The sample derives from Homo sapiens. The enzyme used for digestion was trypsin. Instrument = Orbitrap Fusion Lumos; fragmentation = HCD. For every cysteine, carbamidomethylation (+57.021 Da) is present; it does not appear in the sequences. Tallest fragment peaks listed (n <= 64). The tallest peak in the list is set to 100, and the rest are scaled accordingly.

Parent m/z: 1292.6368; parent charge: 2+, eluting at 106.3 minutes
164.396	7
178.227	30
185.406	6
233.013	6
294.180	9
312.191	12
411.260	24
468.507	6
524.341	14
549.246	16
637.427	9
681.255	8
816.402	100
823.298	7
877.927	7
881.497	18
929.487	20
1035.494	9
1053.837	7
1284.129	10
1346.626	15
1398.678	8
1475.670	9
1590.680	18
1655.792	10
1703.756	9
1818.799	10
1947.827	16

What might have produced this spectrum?
PITVILEDIDECQELPGLCQGGK
How sure: almost certain, 99%
Alternatives: -

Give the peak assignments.
* 294.180 = b3-H2O
* 312.191 = b3
* 411.260 = b4
* 524.341 = b5
* 549.246 = y5
* 637.427 = b6
* 816.402 = y8
* 881.497 = b8
* 929.487 = y9
* 1284.129 = precursor-NH3^2
* 1346.626 = y12
* 1398.678 = b12
* 1475.670 = y13
* 1590.680 = y14
* 1655.792 = b14
* 1703.756 = y15
* 1818.799 = y16
* 1947.827 = y17